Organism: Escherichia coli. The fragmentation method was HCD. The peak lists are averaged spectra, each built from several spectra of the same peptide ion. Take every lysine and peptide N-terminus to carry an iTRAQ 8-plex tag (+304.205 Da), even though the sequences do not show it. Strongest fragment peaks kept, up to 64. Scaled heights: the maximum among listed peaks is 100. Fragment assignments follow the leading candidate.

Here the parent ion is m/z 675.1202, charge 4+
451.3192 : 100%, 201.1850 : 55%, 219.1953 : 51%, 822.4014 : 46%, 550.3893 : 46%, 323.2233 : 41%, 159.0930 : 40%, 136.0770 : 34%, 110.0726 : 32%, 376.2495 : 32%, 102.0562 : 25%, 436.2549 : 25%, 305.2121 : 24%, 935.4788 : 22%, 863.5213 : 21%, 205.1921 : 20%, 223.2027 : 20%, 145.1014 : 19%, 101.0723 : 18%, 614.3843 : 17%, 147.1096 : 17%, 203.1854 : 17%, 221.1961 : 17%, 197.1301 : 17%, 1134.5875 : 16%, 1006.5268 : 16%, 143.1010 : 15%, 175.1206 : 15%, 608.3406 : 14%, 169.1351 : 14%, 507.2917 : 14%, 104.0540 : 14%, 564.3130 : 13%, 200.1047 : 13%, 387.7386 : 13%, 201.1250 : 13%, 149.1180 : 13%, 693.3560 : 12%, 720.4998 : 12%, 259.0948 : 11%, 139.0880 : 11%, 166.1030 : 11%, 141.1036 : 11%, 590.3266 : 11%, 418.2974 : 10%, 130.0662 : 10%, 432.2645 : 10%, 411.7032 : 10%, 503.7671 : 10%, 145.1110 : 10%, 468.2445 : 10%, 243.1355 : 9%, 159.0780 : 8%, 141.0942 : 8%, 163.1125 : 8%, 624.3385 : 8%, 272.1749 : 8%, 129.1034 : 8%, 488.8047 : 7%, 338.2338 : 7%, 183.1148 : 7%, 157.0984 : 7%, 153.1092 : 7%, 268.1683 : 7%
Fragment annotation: y1 at 451.3192, y2 at 550.3893, y4 at 720.4998, b1 at 436.2549, b2 at 564.3130, b3 at 693.3560, b4 at 822.4014, b5 at 935.4788, b6 at 1006.5268, b7 at 1134.5875, Q immonium at 101.0723, E immonium at 102.0562, M immonium at 104.0540, cleaved tag at 305.2121
Top hit: MQEEIAQLEVTGESGAGLVK
Match confidence: 0.99
Also possible: none found
Molecular formula: C102[13C]14H197N29[15N]2O39S | Calculated mass: 2696.4516 Da | Bond coverage: 10 of 19 | Source protein: Nucleoid-associated protein YbaB (ybaB, P0A8B5) | Location: 24-43